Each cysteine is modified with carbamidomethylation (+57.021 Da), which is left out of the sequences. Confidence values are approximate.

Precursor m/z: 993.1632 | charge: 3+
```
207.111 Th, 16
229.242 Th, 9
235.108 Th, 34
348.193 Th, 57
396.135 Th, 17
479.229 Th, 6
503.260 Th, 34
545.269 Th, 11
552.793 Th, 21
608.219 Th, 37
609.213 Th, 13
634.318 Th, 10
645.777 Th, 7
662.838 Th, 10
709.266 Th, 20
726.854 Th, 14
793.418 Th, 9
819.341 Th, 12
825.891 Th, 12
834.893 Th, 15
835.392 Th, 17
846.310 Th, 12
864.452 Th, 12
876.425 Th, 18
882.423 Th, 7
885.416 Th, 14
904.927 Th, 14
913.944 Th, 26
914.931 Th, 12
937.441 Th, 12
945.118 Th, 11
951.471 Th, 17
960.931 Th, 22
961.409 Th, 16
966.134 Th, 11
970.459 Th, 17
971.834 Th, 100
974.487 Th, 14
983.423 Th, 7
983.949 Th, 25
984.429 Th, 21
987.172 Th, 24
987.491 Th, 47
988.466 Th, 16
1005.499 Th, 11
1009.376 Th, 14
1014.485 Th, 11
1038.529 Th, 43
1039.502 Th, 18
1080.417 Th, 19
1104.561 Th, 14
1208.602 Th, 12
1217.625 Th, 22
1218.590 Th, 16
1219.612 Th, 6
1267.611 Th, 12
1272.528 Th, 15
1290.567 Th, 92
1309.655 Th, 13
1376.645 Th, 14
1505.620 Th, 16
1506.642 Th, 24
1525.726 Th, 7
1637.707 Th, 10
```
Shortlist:
  [-17.0265]-QRTGLSIHEVYGQSETGISSATLREM[+15.9949]K: probable, 90%
Theoretical neutral mass: 2976.4611 Da
Error: +2.2 ppm
Intensity explained: 38%
Bonds covered: 12 of 26
Organism: Mus musculus
Stretches of unproven order: Q1-E9, S14-E15, T22-K27
Ions assigned: 793.418 = y6, 864.452 = y7, 951.471 = y8, 1038.529 = y9, 1208.602 = y11, 1309.655 = y12, 1525.726 = y14, 937.441 = y17++, 1005.499 = b9, 503.260 = b9++, 1104.561 = b10, 552.793 = b10++, 634.318 = b11++, 662.838 = b12++, 726.854 = b13++, 834.893 = b15++, 885.416 = b16++, 913.944 = b17++, 970.459 = b18++, 1267.611 = y23-H2O++, 988.466 = b9-NH3, 825.891 = b15-H2O++, 876.425 = b16-H2O++, 904.927 = b17-H2O++, 987.172 = precursor-H2O+++, 987.491 = precursor-NH3+++, 835.392 = b15++ isotope

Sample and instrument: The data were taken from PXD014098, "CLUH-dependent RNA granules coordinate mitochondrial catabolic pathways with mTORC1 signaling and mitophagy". Species sampled: Mus musculus. Enzyme used for proteolysis: trypsin. For these measurements the instrument was Q Exactive and fragmentation was done by HCD.